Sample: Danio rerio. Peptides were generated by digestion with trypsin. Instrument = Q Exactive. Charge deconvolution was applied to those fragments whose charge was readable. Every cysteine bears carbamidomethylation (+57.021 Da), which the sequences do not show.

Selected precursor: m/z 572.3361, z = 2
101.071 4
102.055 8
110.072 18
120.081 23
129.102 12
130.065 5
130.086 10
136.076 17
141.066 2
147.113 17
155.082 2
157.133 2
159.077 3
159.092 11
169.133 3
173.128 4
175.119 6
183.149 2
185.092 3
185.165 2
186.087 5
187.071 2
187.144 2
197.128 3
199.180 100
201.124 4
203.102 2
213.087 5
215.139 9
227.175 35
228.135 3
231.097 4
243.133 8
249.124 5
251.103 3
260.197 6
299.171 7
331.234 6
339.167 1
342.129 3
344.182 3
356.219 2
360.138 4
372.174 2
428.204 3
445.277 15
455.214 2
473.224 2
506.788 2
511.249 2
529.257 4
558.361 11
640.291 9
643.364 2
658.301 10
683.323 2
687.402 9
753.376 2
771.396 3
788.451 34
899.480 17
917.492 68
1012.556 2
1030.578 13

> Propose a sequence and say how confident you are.
#1 LLETEINAIK (prob. 99%)

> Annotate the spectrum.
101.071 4 unassigned
102.055 8 immonium E
110.072 18 unassigned
120.081 23 unassigned
129.102 12 y1-H2O
130.065 5 unassigned
130.086 10 y1-NH3
136.076 17 unassigned
141.066 2 unassigned
147.113 17 y1
155.082 2 unassigned
157.133 2 unassigned
159.077 3 unassigned
159.092 11 unassigned
169.133 3 unassigned
173.128 4 unassigned
175.119 6 unassigned
183.149 2 unassigned
185.092 3 unassigned
185.165 2 unassigned
186.087 5 int. NA
187.071 2 unassigned
187.144 2 unassigned
197.128 3 unassigned
199.180 100 a2
201.124 4 unassigned
203.102 2 int. ET-CO
213.087 5 int. ET-H2O
215.139 9 int. LE-CO
227.175 35 b2
228.135 3 int. IN
231.097 4 int. ET
243.133 8 int. LE
249.124 5 unassigned
251.103 3 unassigned
260.197 6 y2
299.171 7 int. INA
331.234 6 y3
339.167 1 unassigned
342.129 3 int. ETE-H2O
344.182 3 int. LET
356.219 2 b3
360.138 4 int. ETE
372.174 2 unassigned
428.204 3 unassigned
445.277 15 y4
455.214 2 unassigned
473.224 2 int. LETE
506.788 2 y9-H2O^2
511.249 2 unassigned
529.257 4 unassigned
558.361 11 y5
640.291 9 unassigned
643.364 2 unassigned
658.301 10 unassigned
683.323 2 unassigned
687.402 9 y6
753.376 2 unassigned
771.396 3 unassigned
788.451 34 y7
899.480 17 y8-H2O
917.492 68 y8
1012.556 2 unassigned
1030.578 13 y9

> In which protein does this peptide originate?
Notochord granular surface isoform X1 (ngs, A0A8M2BBY4), residues 150 to 159.

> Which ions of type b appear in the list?
b2 and b3.

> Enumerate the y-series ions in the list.
y1, y2, y3, y4, y5, y6, y7, y8 and y9.

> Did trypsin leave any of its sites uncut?
No.